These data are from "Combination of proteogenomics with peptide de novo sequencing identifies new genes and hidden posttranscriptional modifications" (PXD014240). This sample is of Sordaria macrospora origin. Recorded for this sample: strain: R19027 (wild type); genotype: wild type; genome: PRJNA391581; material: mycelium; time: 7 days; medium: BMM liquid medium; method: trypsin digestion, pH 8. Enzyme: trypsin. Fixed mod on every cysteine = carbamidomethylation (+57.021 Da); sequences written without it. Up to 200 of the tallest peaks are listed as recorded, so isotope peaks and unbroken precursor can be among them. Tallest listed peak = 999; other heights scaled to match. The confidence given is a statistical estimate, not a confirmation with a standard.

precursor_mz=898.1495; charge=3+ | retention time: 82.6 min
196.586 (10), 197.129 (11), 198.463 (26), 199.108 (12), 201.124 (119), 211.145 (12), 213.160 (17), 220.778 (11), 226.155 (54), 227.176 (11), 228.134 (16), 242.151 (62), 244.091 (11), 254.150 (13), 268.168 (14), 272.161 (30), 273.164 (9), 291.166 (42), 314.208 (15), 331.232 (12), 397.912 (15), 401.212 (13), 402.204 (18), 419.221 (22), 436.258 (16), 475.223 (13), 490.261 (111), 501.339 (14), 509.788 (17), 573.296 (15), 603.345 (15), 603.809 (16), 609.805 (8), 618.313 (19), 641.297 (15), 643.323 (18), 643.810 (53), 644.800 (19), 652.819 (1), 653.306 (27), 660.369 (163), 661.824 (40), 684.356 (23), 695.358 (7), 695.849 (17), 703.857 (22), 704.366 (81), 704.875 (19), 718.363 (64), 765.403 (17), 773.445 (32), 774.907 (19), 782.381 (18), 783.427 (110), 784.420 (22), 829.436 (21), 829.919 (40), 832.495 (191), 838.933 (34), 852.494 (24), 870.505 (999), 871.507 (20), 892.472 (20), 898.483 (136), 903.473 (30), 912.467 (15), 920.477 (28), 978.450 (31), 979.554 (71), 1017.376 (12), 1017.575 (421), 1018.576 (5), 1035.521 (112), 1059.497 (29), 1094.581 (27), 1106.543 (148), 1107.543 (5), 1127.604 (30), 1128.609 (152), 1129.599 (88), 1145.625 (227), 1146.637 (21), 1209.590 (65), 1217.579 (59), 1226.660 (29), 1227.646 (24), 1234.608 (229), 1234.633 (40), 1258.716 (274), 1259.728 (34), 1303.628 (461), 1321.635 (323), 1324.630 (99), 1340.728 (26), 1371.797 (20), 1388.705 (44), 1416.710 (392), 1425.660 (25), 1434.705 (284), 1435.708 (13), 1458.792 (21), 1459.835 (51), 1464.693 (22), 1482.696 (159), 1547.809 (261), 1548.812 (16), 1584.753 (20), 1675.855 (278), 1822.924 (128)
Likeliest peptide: KPTDELVHDAQSIIQFPIGLAQSGK 99%
Calculated mass: 2691.4232 Da
Precursor error: +1.3 ppm
Explained intensity: 73%
Protein match: CAP20 protein (SMACR_08248, A0A8S8ZSI2)
Protein positions: 105-129
Protein's organism: Sordaria macrospora
Precursor neutral mass: 2691.427 Da
Residues the ladder does not order: K1-P2, T3-L6, S23-K25
Interpreted peaks:
- 291.166: y(3)
- 419.221: y(4)
- 490.261: y(5)
- 603.345: y(6)
- 660.369: y(7)
- 773.445: y(8)
- 870.505: y(9)
- 1017.575: y(10)
- 1145.625: y(11)
- 1258.716: y(12)
- 1371.797: y(13)
- 226.155: b(2)
- 684.356: b(6)
- 783.427: b(7)
- 920.477: b(8)
- 1035.521: b(9)
- 1106.543: b(10)
- 1234.608: b(11)
- 1321.635: b(12)
- 1434.705: b(13)
- 1547.809: b(14)
- 1675.855: b(15)
- 1822.924: b(16)
- 401.212: y(4)-H2O
- 402.204: y(4)-NH3
- 852.494: y(9)-H2O
- 1127.604: y(11)-H2O
- 1128.609: y(11)-NH3
- 765.403: b(7)-H2O
- 903.473: b(8)-NH3
- 1217.579: b(11)-NH3
- 1303.628: b(12)-H2O
- 652.819: b(12)-NH3++
- 1416.710: b(13)-H2O
- 829.436: b(15)-H2O++
- 829.919: b(15)-NH3++
- 892.472: parent-NH3+++
- 199.108: internal PT
- 211.145: internal PI
- 213.160: internal LV
- 227.176: internal II
- 242.151: internal IQ
- 871.507: y(9) 13C
- 1018.576: y(10) 13C
- 1107.543: b(10) 13C
- 1146.637: y(11) 13C
- 1259.728: y(12) 13C
- 1435.708: b(13) 13C
- 1548.812: b(14) 13C
Probably mixed in: SLLGTDDDFPAYQILK, charge 2, m/z 898.46; its peaks: b(2) 201.124, b(3) 314.208, y(4) 501.339, y(7) 832.495, y(8) 979.554, y(9) 1094.581